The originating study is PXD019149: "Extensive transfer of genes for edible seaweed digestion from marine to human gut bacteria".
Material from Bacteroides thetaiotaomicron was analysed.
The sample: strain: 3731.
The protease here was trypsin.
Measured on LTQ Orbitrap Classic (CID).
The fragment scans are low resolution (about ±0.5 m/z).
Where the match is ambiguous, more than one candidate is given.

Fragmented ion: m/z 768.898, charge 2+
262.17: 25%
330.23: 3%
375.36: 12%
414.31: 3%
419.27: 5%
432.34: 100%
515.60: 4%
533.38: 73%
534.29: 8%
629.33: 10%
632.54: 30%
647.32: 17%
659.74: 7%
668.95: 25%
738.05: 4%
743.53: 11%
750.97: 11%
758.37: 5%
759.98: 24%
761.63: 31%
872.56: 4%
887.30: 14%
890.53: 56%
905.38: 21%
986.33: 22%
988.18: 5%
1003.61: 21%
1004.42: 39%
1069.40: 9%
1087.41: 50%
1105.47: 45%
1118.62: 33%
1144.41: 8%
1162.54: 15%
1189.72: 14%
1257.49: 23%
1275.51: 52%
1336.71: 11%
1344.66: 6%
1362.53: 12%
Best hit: VTFADLEEVTGLSR (very high)
Modified residues: none; Calculated mass: 1535.7831 Da; Share of listed intensity explained: 87%; Bonds covered: 12 of 13; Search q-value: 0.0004; Order taken from the database: V1-T2
Peak identities: 262.17 [y2] | 330.23 [b3-H2O] | 375.36 [y3] | 414.31 [y4-H2O] | 419.27 [b4] | 432.34 [y4] | 533.38 [y5] | 629.33 [b6-H2O] | 632.54 [y6] | 647.32 [b6] | 659.74 [y12-H2O²⁺] | 668.95 [y12²⁺] | 743.53 [y7-H2O] | 758.37 [b7-H2O] | 759.98 [prec-H2O²⁺] | 761.63 [y7] | 872.56 [y8-H2O] | 887.30 [b8-H2O] | 890.53 [y8] | 905.38 [b8] | 1003.61 [y9] | 1004.42 [b9] | 1105.47 [b10] | 1118.62 [y10] | 1144.41 [b11-H2O] | 1162.54 [b11] | 1189.72 [y11] | 1257.49 [b12-H2O] | 1275.51 [b12] | 1336.71 [y12] | 1344.66 [b13-H2O] | 1362.53 [b13]